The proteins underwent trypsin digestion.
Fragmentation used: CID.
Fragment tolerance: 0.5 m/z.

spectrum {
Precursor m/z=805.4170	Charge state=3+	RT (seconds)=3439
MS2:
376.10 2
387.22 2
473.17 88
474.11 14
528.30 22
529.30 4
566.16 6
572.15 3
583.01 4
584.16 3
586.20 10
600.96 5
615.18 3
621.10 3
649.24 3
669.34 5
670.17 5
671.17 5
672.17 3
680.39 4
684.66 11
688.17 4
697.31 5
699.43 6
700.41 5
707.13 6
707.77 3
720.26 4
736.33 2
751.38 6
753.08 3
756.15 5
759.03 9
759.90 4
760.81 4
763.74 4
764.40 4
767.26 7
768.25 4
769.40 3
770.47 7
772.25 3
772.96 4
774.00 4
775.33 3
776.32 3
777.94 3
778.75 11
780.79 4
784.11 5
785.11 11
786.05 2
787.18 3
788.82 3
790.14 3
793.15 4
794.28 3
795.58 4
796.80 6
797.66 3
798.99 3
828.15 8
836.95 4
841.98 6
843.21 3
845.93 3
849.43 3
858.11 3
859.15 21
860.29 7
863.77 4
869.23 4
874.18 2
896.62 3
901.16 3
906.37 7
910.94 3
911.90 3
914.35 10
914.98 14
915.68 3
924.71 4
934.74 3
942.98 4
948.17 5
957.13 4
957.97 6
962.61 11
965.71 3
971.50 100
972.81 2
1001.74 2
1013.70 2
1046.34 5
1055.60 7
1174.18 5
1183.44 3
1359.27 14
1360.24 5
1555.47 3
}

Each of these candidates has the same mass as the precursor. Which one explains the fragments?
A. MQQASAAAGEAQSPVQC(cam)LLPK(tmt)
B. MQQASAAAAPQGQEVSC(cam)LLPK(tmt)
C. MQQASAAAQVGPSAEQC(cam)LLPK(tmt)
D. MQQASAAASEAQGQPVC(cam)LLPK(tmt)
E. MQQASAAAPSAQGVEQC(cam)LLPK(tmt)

D, which is MQQASAAASEAQGQPVC(cam)LLPK(tmt). How many b and y ions does each candidate match? 13 for A, 18 for B, 13 for C, 23 for D and 15 for E.

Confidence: 99%
Interpreted peaks: y1+ = 376.10 | y2+ = 473.17 | y2+ isotope = 474.11 | y7++ = 528.30 | y3+ = 586.20 | y10++ = 684.66 | b7+ = 688.17 | b8+ = 759.03 | b8+ isotope = 759.90 | b16++ = 778.75 | y12++ = 785.11 | y5+ = 859.15 | y5+ isotope = 860.29 | y14++ = 863.77 | b18++ = 914.98 | b19++ = 971.50 | b11+ = 1046.34 | b12+ = 1174.18 | y8+ = 1183.44 | b14+ = 1359.27 | b14+ isotope = 1360.24 | b16+ = 1555.47